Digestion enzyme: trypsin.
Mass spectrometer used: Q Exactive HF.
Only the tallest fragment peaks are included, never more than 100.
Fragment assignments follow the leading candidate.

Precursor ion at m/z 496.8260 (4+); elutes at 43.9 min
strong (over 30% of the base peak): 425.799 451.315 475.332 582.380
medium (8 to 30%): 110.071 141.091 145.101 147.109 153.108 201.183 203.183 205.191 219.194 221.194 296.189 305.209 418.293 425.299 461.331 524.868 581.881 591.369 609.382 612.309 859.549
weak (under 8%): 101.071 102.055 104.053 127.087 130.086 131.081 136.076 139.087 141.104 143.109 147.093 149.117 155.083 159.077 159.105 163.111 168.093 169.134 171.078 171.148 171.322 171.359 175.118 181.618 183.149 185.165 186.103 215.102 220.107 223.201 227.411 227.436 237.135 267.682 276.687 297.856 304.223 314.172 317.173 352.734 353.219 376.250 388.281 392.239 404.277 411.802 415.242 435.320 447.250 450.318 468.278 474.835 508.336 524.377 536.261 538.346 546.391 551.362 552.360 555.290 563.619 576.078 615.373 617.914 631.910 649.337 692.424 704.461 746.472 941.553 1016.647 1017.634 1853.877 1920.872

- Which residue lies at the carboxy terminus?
  Lysine, symbol K.

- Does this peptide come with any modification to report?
  Yes, the peptide is modified: an iTRAQ 8-plex tag on the N-terminus, an iTRAQ 8-plex tag on K2 and an iTRAQ 8-plex tag on K10.

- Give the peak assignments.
  451.32: y1 +K(+304.21)
552.36: y2 +T
276.69: y2^2+
609.38: y3 +G
418.29: b1 +(+304.21)-L
425.80: b2^2+ +K(+304.21)
475.33: b3^2+ +V
524.87: b4^2+ +V
582.38: b5^2+ +D
631.91: b6^2+ +V
267.68: y2-H2O^2+
591.37: y3-H2O
296.19: y3-H2O^2+
704.46: y4-H2O
352.73: y4-H2O^2+
131.08: int GT-CO
159.08: int GT
215.10: int VD
305.21: whole tag

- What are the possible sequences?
  (+304.21)-LK(+304.21)VVDVIGTK(+304.21) 99%

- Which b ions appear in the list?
  b1, b2, b3, b4, b5 and b6.

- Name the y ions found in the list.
  y1, y2 and y3.